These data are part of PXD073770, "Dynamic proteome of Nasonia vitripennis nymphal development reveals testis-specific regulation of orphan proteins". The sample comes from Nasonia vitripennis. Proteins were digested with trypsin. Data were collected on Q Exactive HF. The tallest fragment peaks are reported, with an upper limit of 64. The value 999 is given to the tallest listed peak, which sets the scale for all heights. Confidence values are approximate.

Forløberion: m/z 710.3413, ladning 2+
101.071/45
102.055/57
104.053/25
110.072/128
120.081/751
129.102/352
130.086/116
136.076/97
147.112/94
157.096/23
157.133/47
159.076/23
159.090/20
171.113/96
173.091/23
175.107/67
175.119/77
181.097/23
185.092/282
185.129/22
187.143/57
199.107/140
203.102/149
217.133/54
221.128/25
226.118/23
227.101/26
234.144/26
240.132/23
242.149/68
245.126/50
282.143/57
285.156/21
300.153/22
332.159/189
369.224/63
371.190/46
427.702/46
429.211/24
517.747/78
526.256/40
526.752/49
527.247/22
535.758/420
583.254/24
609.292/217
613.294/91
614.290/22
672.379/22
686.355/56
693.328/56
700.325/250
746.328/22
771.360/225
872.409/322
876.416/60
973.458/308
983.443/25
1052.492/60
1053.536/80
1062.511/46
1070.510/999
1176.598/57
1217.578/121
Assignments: 175.119 [y1], 526.256 [y4], 613.294 [y5], 700.325 [y6], 771.360 [y7], 872.409 [y8], 973.458 [y9], 1070.510 [y10], 535.758 [y10^2], 1217.578 [y11], 609.292 [y11^2], 203.102 [b2], 427.702 [y8-H2O^2], 1052.492 [y10-H2O], 526.752 [y10-H2O^2], 527.247 [y10-NH3^2], 185.092 [b2-H2O], 332.159 [b3-H2O], 429.211 [b4-H2O], 876.416 [b9-H2O], 175.107 [a2], 159.076 [AS internal], 171.113 [PT-CO internal], 173.091 [TA internal], 181.097 [PT-H2O internal], 199.107 [PT internal], 217.133 [FP-CO internal], 245.126 [FP internal], 282.143 [PTT-H2O internal], 300.153 [PTT internal], 371.190 [PTTA internal], 120.081 [Imm-F], 136.076 [Imm-Y]
Putative IDs:
#1 TTFPTTASSTSYR: 0.99
Calculated mass: 1418.6678 Da | Bonds covered: 9 of 12 | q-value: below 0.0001